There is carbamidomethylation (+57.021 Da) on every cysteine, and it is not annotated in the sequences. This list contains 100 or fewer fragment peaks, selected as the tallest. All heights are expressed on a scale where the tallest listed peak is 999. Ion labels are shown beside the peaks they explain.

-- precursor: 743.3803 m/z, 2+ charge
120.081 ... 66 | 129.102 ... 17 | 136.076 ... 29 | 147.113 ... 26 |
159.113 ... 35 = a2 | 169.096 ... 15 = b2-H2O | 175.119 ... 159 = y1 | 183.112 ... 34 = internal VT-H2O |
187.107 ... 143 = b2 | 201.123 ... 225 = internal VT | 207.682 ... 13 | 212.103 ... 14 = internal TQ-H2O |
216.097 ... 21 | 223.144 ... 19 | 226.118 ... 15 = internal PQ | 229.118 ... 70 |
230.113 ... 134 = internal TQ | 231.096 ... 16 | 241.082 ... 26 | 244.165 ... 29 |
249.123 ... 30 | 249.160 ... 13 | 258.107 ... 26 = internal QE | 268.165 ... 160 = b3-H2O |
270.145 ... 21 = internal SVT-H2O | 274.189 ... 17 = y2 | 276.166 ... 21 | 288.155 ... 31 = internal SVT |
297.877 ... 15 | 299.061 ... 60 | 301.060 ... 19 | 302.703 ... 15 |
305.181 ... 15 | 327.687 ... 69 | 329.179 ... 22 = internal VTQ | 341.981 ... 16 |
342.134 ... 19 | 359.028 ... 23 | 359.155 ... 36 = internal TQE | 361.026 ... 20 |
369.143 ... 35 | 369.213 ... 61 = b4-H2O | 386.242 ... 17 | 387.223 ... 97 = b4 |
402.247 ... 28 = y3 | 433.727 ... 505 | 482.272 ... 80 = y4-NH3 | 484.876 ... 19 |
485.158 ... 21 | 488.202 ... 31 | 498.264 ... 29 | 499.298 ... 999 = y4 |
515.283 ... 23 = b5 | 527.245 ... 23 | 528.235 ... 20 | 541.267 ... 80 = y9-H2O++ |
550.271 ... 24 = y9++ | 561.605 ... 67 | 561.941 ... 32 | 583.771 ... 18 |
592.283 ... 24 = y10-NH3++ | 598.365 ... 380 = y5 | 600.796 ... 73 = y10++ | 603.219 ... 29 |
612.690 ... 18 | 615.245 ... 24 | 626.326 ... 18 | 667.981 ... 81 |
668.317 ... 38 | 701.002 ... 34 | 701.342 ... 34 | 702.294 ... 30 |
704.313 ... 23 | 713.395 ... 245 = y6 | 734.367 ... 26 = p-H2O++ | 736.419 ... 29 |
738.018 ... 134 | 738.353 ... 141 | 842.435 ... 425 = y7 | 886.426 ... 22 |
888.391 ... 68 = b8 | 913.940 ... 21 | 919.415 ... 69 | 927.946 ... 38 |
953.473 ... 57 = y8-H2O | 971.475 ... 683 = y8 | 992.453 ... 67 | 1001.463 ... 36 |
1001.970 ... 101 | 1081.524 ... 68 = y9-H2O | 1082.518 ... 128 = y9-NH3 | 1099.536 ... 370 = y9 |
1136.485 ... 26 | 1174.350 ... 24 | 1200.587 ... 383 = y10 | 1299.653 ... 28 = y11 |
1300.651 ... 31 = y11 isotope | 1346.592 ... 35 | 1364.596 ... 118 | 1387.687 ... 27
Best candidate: VSVTQEEDVPQVR
ID confidence: high, 99%
Close rivals: none
Modified residues: none
Formula: C62H104N18O24
Calculated mass: 1484.7471 Da
Precursor error: -0.7 ppm
Backbone bonds with an ion: 11 of 12
Protein match: Nuclear cap-binding protein subunit 1 (NCBP1, Q09161)
Position in protein: 153-165
Neutral mass: 1484.746 Da
Order taken from the database: V1-S2

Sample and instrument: The sample is from Homo sapiens. Peptide fragmentation: HCD.